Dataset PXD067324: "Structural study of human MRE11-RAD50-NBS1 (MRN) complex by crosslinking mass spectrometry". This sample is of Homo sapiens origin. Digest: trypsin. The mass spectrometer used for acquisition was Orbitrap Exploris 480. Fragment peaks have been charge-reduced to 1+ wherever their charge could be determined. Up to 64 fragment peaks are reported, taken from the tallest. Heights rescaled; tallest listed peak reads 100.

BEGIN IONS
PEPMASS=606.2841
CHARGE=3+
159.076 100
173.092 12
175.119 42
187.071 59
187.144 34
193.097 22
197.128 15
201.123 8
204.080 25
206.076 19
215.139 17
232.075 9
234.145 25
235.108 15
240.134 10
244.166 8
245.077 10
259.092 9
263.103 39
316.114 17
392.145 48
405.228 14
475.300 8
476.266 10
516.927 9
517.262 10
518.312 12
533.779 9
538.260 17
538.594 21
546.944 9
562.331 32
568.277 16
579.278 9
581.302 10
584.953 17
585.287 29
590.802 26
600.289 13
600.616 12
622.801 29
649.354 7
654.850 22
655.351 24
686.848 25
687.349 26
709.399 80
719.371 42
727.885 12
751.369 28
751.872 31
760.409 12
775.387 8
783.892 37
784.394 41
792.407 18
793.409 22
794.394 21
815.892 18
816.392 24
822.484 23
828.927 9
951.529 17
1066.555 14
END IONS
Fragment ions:
175.119: y1 +R
405.228: y3 +VM
518.312: y4 +I
649.354: y5 +M
622.801: y9++
686.848: y10++ +K
751.369: y11++ +E
815.892: y12++ +E
187.071: b2 +DA
316.114: b3 +E
590.802: y9-CH4SO++
654.850: y10-CH4SO++
719.371: y11-CH4SO++
783.892: y12-CH4SO++
159.076: a2
584.953: p-CH4SO+++
585.287: p-CH4SO+++ isotope
655.351: y10-CH4SO++ isotope
687.349: y10++ isotope
751.872: y11++ isotope
784.394: y12-CH4SO++ isotope
816.392: y12++ isotope
Suggested sequence: DAEEKYREM(+15.99)MIVMR (probable)
Monoisotopic mass: 1815.8318 Da
Explained intensity: 47%
Bonds covered: 8 of 13
Protein: DNA repair protein RAD50 (RAD50, Q92878)
Location: 1099-1112
Taxon: Homo sapiens
Observed mass: 1815.830 Da